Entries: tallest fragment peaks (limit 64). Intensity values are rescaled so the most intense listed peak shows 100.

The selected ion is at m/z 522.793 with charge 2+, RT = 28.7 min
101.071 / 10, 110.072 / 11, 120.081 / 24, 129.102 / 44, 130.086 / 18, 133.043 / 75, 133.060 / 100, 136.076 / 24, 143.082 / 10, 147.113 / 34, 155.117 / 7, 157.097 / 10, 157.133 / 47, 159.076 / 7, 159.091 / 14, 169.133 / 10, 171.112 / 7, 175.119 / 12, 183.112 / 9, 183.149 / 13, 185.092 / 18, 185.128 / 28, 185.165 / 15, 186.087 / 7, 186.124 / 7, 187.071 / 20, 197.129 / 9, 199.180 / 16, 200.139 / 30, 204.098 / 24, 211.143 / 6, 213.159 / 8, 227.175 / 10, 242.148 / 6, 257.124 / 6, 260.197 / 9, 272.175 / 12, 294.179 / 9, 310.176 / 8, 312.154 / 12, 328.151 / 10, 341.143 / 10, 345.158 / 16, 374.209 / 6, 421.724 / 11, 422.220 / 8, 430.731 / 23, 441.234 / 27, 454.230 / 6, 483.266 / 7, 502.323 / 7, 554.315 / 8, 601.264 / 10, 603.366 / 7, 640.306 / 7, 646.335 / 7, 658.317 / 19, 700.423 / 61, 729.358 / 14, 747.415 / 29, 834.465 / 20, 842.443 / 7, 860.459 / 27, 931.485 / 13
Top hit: LAC[Carbamidomethyl]PTELIK [confident]
Modified residues: carbamidomethylation on C3
Backbone bonds with an ion: 7 of 8
Specificity: one end was not made by the enzyme
Residues whose order the peaks leave open: E6-L7
Peak identities:
immonium C(cam)	133.043
y6	700.423
a2	157.133
y1-H2O	129.102
y1	147.113
b2	185.128
PTEL internal	441.234
y7	860.459
y7(2+)	430.731
y1-NH3	130.086
b3	345.158
y8	931.485
y7-H2O(2+)	421.724
PTE internal	328.151
y2	260.197
y7-NH3(2+)	422.220
PTELI internal	554.315
y7-H2O	842.443
y5	603.366
y4	502.323

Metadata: The sample originates from Arabidopsis thaliana. Sample conditions: material: anthers; time: flower stage 12-15; genotype: wild type; extract: anti-FLAG immunoprecipitation. Digest: trypsin. Acquired on LTQ with HCD.